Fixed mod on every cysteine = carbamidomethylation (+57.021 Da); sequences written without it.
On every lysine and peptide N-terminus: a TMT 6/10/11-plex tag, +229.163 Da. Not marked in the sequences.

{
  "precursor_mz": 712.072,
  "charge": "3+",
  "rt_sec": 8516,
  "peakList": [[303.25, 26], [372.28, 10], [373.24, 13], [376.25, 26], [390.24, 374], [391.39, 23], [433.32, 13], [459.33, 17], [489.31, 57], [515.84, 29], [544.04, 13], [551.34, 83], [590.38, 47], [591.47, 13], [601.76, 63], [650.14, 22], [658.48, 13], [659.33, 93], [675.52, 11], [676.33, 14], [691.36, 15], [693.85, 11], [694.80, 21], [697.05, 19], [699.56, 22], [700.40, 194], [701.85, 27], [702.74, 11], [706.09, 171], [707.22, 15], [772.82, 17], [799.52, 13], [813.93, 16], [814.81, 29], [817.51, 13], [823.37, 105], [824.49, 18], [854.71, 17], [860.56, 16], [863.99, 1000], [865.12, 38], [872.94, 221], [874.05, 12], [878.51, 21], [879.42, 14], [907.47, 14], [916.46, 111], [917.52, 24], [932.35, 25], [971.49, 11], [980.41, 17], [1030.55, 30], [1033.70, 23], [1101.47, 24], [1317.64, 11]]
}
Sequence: LYIGLAGLATDVQTVSQR (high)
Formula: C92[13C]4H161N24[15N]O29; Backbone bonds with an ion: 8 of 17; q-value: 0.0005; Species: Sparus aurata; Order taken from the database: L1-L8, V12-Q13, Q17-R18
Peak annotations:
- 303.25: y(2)
- 390.24: y(3)
- 391.39: y(3) M+1
- 489.31: y(4)
- 551.34: b(9)^2
- 590.38: y(5)
- 601.76: b(10)^2
- 659.33: b(11)^2
- 700.40: y(6)-H2O or b(12)-H2O^2
- 706.09: precursor-H2O^3
- 823.37: b(14)^2
- 863.99: b(15)-H2O^2
- 872.94: b(15)^2
- 916.46: b(16)^2
- 932.35: y(8)
- 1030.55: b(8)
- 1033.70: y(9)

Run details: The sample analysed here came from Sparus aurata. Cleaved with trypsin. Fragmentation type: CID. Fragment m/z values are accurate only to about 0.5.